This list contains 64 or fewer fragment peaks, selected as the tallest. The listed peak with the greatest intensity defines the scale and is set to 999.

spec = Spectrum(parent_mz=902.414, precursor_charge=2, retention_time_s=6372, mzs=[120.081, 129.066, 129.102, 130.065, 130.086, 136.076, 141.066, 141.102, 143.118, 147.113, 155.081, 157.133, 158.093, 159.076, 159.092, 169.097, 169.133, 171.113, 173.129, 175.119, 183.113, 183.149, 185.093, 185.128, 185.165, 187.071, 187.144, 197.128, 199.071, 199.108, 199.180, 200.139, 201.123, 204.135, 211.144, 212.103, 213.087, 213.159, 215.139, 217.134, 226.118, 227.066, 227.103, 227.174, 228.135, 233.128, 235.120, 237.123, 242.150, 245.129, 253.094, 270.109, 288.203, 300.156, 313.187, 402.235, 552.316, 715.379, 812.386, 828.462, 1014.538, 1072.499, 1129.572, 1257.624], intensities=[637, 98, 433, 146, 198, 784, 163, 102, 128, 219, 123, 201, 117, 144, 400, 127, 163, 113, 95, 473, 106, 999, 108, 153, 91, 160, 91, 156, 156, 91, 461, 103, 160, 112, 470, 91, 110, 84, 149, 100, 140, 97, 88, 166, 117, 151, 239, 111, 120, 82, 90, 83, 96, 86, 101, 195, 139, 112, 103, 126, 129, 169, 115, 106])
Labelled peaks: 175.119 = y1 | 288.203 = y2 | 552.316 = y4 | 715.379 = y5 | 828.462 = y6 | 1014.538 = y7 | 1129.572 = y8 | 1257.624 = y10 | 159.076 = b2 | 158.093 = y1-NH3 | 141.066 = b2-H2O | 270.109 = b3-H2O | 136.076 = Y immonium | 159.092 = W immonium
Putative IDs:
1. ASEDGSGADWLYTYLR [very strong, 99%]
PTMs: none; Monoisotopic mass: 1802.8111 Da; Matched intensity: 25%; Backbone bonds with an ion: 9 of 15; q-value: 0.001

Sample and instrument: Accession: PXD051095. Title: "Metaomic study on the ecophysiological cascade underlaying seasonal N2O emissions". Sample conditions: organism: wastewater treatment plant microbial community; extract: total protein, tryptic peptides. Peptides were generated by digestion with trypsin. Fragment spectra were generated by HCD and measured on Q Exactive Plus.